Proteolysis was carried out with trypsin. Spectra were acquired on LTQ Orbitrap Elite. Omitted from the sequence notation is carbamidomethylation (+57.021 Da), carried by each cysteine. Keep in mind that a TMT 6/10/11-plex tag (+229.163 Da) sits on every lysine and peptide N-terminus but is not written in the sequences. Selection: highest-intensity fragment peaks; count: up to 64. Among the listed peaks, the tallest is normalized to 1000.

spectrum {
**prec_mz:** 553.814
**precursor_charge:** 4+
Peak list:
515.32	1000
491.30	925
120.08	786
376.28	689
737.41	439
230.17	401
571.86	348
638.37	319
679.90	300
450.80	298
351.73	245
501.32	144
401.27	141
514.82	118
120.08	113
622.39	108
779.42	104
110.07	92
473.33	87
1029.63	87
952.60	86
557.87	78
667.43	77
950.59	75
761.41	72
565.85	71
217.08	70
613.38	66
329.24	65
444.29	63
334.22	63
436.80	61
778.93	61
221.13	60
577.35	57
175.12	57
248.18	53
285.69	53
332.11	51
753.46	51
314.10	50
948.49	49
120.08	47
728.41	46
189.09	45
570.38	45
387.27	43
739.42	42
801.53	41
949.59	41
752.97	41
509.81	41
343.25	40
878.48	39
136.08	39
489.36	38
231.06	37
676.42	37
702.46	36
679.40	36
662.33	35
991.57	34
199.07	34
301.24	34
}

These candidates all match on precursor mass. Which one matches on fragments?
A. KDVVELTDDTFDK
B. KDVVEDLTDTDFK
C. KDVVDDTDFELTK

KDVVELTDDTFDK (A).

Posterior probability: 99%
Explained peaks:
m/z 120.08: F immonium
m/z 189.09: int TD-CO
m/z 199.07: int TD-H2O
m/z 217.08: int TD
m/z 230.17: cleaved tag
m/z 231.06: int DD
m/z 314.10: int TDD-H2O
m/z 332.11: int TDD
m/z 351.73: b2++
m/z 376.28: y1
m/z 401.27: b3++
m/z 450.80: b4++
m/z 491.30: y2
m/z 515.32: b5++
m/z 571.86: b6++
m/z 613.38: b7-H2O++
m/z 622.39: b7++
m/z 638.37: y3
m/z 679.90: b8++
m/z 702.46: b2
m/z 728.41: b9-H2O++
m/z 737.41: b9++
m/z 739.42: y4
m/z 778.93: b10-H2O++
m/z 779.42: b10-NH3++
m/z 801.53: b3
m/z 1029.63: b5